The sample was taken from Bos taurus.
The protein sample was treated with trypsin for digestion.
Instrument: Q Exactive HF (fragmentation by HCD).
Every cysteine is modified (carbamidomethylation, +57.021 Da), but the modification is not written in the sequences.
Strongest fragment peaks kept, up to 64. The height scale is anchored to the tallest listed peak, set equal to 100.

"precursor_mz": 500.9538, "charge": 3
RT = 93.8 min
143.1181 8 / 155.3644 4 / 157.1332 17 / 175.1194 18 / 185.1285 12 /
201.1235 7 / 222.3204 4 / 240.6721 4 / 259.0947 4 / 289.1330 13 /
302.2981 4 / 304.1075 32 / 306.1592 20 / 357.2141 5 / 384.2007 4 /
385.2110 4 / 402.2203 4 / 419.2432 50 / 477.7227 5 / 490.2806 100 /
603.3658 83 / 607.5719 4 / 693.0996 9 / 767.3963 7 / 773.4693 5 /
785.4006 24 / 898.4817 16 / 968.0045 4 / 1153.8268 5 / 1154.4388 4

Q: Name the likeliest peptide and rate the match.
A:
* LKDLEEGILALMR | 99%

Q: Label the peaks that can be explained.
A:
y1: 175.1194
y2: 306.1592
y3: 419.2432
y4: 490.2806
y5: 603.3658
y7: 773.4693
b3: 357.2141
b7: 785.4006
b8: 898.4817
y2-NH3: 289.1330
y3-NH3: 402.2203
b7-H2O: 767.3963
b7-H2O(2+): 384.2007
int(LA-CO): 157.1332
int(LA): 185.1285
int(EE): 259.0947